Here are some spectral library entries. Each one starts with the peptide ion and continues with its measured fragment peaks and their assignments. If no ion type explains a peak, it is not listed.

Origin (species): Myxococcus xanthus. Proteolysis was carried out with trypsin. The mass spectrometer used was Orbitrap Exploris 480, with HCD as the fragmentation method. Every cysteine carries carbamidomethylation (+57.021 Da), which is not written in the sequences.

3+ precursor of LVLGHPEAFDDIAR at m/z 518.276
(298.137, 0.016) int. PEA
(308.172, 0.397) int. LGH
(359.240, 0.131) y3+
(407.240, 0.072) int. VLGH
(474.268, 0.094) y4+
(576.775, 0.104) y10-H2O++
(585.779, 0.139) y10++
(589.295, 0.067) y5+
(614.291, 0.064) y11++
(670.833, 0.429) y12++
(675.263, 0.022) int. PEAFDD
(720.366, 0.169) y13++
(736.361, 0.054) y6+
(807.396, 0.116) y7+
(817.449, 0.015) b8+
(936.447, 0.102) y8+
(1033.494, 1.000) y9+
Assignment confidence: very strong, 99%

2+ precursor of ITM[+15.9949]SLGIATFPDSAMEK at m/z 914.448
(344.163, 0.081) b3-H2O+
(362.174, 0.052) b3+
(407.198, 0.054) y3+
(431.194, 0.265) b4-H2O+
(449.206, 0.221) b4+
(478.234, 0.068) y4+
(534.296, 0.113) a5+
(544.283, 0.115) b5-H2O+
(562.292, 0.067) b5+
(565.262, 0.139) y5+
(591.318, 0.063) a6+
(601.300, 0.128) b6-H2O+
(619.311, 0.157) b6+
(690.352, 0.075) y13++
(714.387, 0.072) b7-H2O+
(732.394, 0.071) b7+
(777.344, 0.686) y7+
(886.470, 0.053) b9-H2O+
(905.451, 0.066) prec-H2O++
(924.410, 0.292) y8+
(1025.459, 0.482) y9+
(1078.499, 0.067) y10-H2O+
(1096.498, 0.886) y10+
(1209.581, 0.211) y11+
(1248.589, 0.048) y12-H2O+
(1266.604, 1.000) y12+
(1379.690, 0.128) y13+
(1466.714, 0.191) y14+
(1613.778, 0.051) y15+
Assignment confidence: very strong, 99%